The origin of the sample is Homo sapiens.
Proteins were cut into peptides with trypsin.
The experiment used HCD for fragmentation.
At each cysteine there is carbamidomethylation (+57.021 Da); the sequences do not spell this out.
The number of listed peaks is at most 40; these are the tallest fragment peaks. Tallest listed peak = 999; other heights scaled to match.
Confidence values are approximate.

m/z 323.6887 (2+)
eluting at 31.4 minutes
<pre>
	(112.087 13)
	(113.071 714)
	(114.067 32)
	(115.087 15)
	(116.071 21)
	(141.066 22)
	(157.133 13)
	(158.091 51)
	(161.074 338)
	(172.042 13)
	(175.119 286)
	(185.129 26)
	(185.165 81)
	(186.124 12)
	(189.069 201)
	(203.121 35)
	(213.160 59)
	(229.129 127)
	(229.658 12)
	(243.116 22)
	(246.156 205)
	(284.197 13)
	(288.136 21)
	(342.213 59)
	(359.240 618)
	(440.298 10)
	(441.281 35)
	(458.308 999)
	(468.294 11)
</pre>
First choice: GMVLAR
Confidence in the match: 0.90
Mods: none; Formula: C27H51N9O7S; Precursor mass error: -0.6 ppm; Stretches of unproven order: G1-M2
Peak assignments:
mz,ion
112.087,imm. R-NH3
157.133,int LA-CO
158.091,y1-NH3
161.074,a2
175.119,y1
185.129,int LA
185.165,int VL-CO
189.069,b2
213.160,int VL
229.129,y2-NH3
229.658,y4^2
246.156,y2
284.197,int VLA
288.136,b3
342.213,y3-NH3
359.240,y3
440.298,y4-H2O
441.281,y4-NH3
458.308,y4